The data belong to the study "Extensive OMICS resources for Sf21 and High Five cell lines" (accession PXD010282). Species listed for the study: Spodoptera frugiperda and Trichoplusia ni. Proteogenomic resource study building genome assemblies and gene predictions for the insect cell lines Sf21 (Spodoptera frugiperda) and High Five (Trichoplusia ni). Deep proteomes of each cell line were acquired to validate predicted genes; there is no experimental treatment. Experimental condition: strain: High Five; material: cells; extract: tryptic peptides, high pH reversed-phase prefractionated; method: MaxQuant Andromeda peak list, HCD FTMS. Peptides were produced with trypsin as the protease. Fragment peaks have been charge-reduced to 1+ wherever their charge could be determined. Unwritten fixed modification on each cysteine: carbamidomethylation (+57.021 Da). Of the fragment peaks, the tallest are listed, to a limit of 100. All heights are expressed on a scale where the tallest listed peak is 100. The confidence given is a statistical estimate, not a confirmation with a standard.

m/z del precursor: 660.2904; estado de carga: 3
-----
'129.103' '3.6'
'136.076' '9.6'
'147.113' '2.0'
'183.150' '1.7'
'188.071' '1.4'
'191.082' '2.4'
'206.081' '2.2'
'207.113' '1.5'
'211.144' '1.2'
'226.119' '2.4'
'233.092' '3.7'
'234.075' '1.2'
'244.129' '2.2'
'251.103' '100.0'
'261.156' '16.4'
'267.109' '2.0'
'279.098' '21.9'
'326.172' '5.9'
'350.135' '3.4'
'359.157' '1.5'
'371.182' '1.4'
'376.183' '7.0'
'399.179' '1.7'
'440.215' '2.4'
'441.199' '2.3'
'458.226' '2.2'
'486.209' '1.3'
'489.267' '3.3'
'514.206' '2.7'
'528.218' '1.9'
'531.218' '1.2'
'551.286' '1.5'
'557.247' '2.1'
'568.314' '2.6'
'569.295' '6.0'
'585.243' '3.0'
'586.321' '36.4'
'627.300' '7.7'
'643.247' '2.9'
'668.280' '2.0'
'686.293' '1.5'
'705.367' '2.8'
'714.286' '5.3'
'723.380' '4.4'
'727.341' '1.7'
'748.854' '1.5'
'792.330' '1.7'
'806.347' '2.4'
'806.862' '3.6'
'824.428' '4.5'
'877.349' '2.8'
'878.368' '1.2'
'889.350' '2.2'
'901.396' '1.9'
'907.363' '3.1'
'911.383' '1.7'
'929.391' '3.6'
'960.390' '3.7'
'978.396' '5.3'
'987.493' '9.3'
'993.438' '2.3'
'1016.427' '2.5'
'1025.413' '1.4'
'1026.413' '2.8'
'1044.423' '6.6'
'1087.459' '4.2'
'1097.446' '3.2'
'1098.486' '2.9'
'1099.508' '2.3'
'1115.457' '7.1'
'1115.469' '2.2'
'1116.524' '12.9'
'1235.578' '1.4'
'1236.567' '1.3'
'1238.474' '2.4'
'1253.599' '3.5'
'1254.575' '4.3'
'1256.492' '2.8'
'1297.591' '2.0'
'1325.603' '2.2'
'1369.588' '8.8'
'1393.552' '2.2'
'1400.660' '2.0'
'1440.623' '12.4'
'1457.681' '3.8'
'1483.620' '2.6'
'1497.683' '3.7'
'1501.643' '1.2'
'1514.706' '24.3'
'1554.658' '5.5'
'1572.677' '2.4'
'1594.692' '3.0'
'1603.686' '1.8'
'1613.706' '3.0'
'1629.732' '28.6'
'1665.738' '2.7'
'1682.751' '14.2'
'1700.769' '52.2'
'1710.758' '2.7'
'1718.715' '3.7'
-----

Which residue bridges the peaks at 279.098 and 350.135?
They sit 71.037 apart, and that matches alanine (A) (residue mass 71.037).

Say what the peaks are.
147.113,y1
261.156,y2
376.183,y3
489.267,y4
586.321,y5
723.380,y6
824.428,y7
987.493,y8
1253.599,y10
627.300,y10++
1400.660,y11
1457.681,y12
1514.706,y13
1629.732,y14
1700.769,y15
279.098,b2
350.135,b3
1256.492,b11
1393.552,b12
1603.686,b14
1718.715,b15
129.103,y1-H2O
244.129,y2-NH3
359.157,y3-NH3
568.314,y5-H2O
569.295,y5-NH3
705.367,y6-H2O
1099.508,y9-NH3
1235.578,y10-H2O
1236.567,y10-NH3
1497.683,y13-NH3
748.854,y13-H2O++
806.862,y14-NH3++
1682.751,y15-H2O
1238.474,b11-H2O
251.103,a2
183.150,int PL-CO
211.144,int PL
267.109,int HE
326.172,int PLD
399.179,int GGFH
440.215,int PLDN
531.218,int HEYT
136.076,imm(Y)

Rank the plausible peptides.
DYADGGFHEYTHPLDNK (prob. 99%)